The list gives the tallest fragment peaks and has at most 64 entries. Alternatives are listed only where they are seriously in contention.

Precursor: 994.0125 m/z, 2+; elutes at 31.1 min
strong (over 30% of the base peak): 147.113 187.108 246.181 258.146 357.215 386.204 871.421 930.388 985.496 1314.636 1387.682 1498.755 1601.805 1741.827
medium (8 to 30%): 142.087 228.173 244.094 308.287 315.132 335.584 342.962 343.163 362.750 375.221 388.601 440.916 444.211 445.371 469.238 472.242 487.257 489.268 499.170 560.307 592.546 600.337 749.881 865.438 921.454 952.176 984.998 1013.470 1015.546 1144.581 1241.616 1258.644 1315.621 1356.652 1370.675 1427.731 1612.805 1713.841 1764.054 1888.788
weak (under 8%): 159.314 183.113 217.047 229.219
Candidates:
* AK(+58.01)QTLENERGELANEVK (confidence 0.60)
* (+58.01)-AKQTLENERGELANEVK (confidence 0.10)
* other (confidence 0.30)
Fragment assignments for the leading candidate: y1 +K (147.113), y2 +V (246.181), y3 +E (375.221), y4 +N (489.268), y5 +A (560.307), y9 (1015.546), y10 +E (1144.581), y11 +N (1258.644), y12 +E (1387.682), y14 +TL (1601.805), y15++ +Q (865.438), b2 +AK(+58.01) (258.146), b3 +Q (386.204), b4 +T (487.257), b5 +L (600.337), b11 (1314.636), b12 +L (1427.731), b13 +A (1498.755), b13++ (749.881), b14 +N (1612.805), b15 +E (1741.827), b15++ (871.421), y2-H2O (228.173), y3-H2O (357.215), y4-NH3 (472.242), y11-NH3 (1241.616), y12-NH3 (1370.675), b4-H2O (469.238), a15 (1713.841), p-H2O++ (984.998), p-NH3++ (985.496), int(EN) (244.094), int(ANE) (315.132), int(NEV) (343.163)

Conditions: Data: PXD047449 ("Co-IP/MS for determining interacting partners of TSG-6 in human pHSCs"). The sample was taken from Homo sapiens. Conditions of this sample: material: primary hepatic stellate cells; treatment: vehicle (PBS); time: 1 h; extract: anti-His tag co-immunoprecipitation. The peptides result from digestion with trypsin. The measurements used Orbitrap Fusion as the mass spectrometer and HCD for fragmentation.